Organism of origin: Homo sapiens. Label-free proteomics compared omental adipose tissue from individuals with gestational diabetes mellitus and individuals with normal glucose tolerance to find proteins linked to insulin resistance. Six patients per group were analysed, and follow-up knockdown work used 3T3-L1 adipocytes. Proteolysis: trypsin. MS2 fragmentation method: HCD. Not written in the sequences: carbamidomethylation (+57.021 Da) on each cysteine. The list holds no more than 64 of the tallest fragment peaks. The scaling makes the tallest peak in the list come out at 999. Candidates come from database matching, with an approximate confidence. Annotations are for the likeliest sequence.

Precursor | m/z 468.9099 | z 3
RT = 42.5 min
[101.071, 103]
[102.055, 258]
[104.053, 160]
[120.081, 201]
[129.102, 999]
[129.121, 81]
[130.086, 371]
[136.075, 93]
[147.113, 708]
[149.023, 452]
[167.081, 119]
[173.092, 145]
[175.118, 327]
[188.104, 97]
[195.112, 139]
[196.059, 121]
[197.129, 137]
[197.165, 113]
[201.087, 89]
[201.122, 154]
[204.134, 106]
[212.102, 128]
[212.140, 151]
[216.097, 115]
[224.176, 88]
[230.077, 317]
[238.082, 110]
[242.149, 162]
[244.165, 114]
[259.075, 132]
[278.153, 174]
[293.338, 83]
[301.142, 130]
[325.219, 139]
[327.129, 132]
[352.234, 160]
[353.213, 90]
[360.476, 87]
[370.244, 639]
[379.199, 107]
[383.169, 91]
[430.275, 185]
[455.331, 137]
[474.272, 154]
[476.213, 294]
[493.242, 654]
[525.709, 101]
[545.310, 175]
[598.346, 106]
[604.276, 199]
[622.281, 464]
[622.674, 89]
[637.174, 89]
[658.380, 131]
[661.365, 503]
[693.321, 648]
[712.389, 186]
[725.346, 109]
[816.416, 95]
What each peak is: y1 +K 147.113, y2 +M 278.153, y3 +T 379.199, y4 +N 493.242, y5 +E 622.281, y6 +A 693.321, b3 +KIQ 370.244, b5 +IN[Deamidated] 598.346, b6 +N 712.389, y1-18 129.102, y1-17 130.086, y4-17 476.213, y5-18 604.276, b2-18 224.176, b3-18 352.234, b3-17 353.213, int. AE-28 173.092, int. NT-28 188.104, int. AE 201.087, int. NT 216.097, int. N[Deamidated]N 230.077, int. IQ 242.149, imm(Q) 101.071, imm(E) 102.055, imm(M) 104.053
Ranked matches: {"KIQIN[Deamidated]NAENTMK": 0.70, "KIQINN[Deamidated]AENTMK": 0.25}
Protein's organism: Homo sapiens